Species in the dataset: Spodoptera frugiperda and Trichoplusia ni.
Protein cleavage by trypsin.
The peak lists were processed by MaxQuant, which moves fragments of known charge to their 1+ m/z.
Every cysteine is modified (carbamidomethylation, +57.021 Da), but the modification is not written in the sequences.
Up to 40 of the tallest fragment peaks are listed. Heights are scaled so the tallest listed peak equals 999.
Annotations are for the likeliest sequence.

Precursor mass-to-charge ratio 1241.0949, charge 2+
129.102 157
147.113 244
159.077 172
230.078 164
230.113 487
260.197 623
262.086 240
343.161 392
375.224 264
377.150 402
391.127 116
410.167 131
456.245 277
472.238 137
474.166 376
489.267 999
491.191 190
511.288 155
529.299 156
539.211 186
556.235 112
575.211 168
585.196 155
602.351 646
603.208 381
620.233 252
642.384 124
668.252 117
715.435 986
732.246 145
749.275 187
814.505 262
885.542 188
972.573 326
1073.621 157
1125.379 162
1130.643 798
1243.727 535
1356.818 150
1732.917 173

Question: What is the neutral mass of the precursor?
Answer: It is 2480.175 Da, since (m/z − 1.00728) × 2 gives that value.

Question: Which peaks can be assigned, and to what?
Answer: 147.113 y1 +K; 260.197 y2 +L; 375.224 y3 +D; 489.267 y4 +N; 602.351 y5 +I; 715.435 y6 +L; 814.505 y7 +V; 885.542 y8 +A; 972.573 y9 +S; 1073.621 y10 +T; 1130.643 y11 +G; 1243.727 y12 +L; 1356.818 y13 +I; 1732.917 y16 +TCD; 159.077 b2 +TG; 230.113 b3 +A; 377.150 b4 +M(ox); 491.191 b5 +N; 620.233 b6 +E; 749.275 b7 +E; 1125.379 b10 +TCD; 129.102 y1-18; 472.238 y4-17; 474.166 b5-17; 556.235 b6-64; 603.208 b6-17; 732.246 b7-17; 230.078 ND internal; 262.086 M(ox)N internal; 343.161 IND internal; 391.127 M(ox)NE internal; 456.245 LIND internal

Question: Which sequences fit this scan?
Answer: {"TGAM(ox)NEETCDILGTSAVLINDLK": "99%"}

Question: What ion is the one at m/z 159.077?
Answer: The peak at m/z 159.077 comes from b2, that is, the first 2 residues (TG), charge 1+.